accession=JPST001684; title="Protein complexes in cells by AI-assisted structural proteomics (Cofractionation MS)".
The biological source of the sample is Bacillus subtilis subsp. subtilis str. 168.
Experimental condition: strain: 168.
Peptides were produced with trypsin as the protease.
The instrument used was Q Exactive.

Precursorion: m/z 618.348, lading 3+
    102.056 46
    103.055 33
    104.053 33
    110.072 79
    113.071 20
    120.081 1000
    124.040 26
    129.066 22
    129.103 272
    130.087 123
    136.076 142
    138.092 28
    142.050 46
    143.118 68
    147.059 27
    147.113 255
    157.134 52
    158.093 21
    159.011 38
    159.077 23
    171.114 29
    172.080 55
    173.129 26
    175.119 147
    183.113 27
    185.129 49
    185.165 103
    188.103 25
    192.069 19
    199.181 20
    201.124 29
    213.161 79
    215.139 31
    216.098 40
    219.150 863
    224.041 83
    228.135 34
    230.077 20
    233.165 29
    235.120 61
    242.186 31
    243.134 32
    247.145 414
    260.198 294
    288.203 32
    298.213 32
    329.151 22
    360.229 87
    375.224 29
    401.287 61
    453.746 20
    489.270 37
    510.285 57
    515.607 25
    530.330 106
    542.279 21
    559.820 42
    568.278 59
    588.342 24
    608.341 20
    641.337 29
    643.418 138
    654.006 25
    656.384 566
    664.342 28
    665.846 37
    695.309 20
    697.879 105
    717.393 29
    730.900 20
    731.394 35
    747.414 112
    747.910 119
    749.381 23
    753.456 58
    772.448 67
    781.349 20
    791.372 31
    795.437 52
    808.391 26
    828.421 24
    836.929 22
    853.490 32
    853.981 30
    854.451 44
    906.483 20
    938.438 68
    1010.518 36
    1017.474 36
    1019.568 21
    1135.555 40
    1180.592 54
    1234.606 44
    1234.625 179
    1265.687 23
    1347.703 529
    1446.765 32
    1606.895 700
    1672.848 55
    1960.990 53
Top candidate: FVLVLVRGDHEVNDIK [99%]
Molecular formula: C84H137N23O24 | Bond coverage: 12 of 15 | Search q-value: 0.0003
Peak labels: 102.056 imm(E) | 110.072 imm(H) | 120.081 imm(F) | 129.103 y1-18 | 130.087 y1-17 | 147.113 y1 | 185.165 int(VL-28) | 213.161 int(VL) | 219.150 a2 | 230.077 int(ND) | 242.186 y2-18 | 247.145 b2 | 260.198 y2 | 360.229 b3 | 375.224 y3 | 489.270 y4 | 559.820 b10-18^2+ | 588.342 y5 | 641.337 y11^2+ | 697.879 y12^2+ | 717.393 y6 | 730.900 b13-18^2+ | 731.394 b13-17^2+ | 747.414 y13^2+ | 747.910 y13^2+ 13C | 795.437 y14-17^2+ | 853.490 y15^2+ | 853.981 b15^2+ | 854.451 y7 | 1265.687 b11 | 1606.895 y14